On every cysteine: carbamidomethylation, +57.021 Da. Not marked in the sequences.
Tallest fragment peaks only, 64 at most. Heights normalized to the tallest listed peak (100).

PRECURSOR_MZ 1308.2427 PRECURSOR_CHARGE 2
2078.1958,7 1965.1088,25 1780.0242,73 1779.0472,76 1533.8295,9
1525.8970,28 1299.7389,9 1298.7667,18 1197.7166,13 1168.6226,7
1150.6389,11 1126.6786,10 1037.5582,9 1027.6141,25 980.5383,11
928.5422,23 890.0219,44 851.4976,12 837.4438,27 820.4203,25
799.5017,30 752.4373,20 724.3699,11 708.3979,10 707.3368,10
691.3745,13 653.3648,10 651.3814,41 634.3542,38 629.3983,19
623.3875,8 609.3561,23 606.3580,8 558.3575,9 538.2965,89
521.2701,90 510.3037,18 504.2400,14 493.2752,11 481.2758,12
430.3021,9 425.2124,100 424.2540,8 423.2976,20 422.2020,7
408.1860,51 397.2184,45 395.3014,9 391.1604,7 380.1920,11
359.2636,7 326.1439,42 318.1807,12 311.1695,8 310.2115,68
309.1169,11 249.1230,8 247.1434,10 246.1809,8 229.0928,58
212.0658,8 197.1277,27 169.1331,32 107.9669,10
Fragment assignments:
m/z 246.18: y2
m/z 359.26: y3
m/z 430.30: y4
m/z 558.36: y5
m/z 629.40: y6
m/z 799.50: y8
m/z 928.54: y9
m/z 1027.61: y10
m/z 1126.68: y11
m/z 1197.72: y12
m/z 1298.77: y13
m/z 1525.90: y15
m/z 1779.05: y18
m/z 890.02: y18^2+
m/z 1965.11: y20
m/z 2078.20: y21
m/z 229.09: b2
m/z 326.14: b3
m/z 425.21: b4
m/z 538.30: b5
m/z 651.38: b6
m/z 708.40: b7
m/z 837.44: b8
m/z 212.07: b2-NH3
m/z 309.12: b3-NH3
m/z 408.19: b4-NH3
m/z 521.27: b5-NH3
m/z 634.35: b6-NH3
m/z 691.37: b7-NH3
m/z 820.42: b8-NH3
m/z 397.22: a4
m/z 510.30: a5
m/z 623.39: a6
m/z 1299.74: p-NH3^2+
m/z 169.13: int(PV-CO)
m/z 197.13: int(PV)
m/z 310.21: int(PVL)
m/z 311.17: int(NPV)
m/z 423.30: int(PVLI)
m/z 424.25: int(NPVL)
m/z 481.28: int(PGVGK[+42.0106])
m/z 609.36: int(PVLIGE)
Sequences that fit:
1. NNPVLIGEPGVGK[+42.0106]TAVVEGLAQAIVK, 0.99
Mods: acetylation on K13 | Formula: C117H199N31O36 | Theoretical neutral mass: 2614.4694 Da | Share of listed intensity explained: 81% | Cleavages seen: 19 of 25 | Species: Streptomyces coelicolor

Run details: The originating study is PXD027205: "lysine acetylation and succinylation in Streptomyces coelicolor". The sample was taken from Streptomyces coelicolor. Sample details: strain: M145; material: mycelium cells; medium: TSB with 50 mM glucose; time: log phase, 2 days. Protein cleavage by trypsin. Run on Q Exactive HF-X, fragmented with HCD.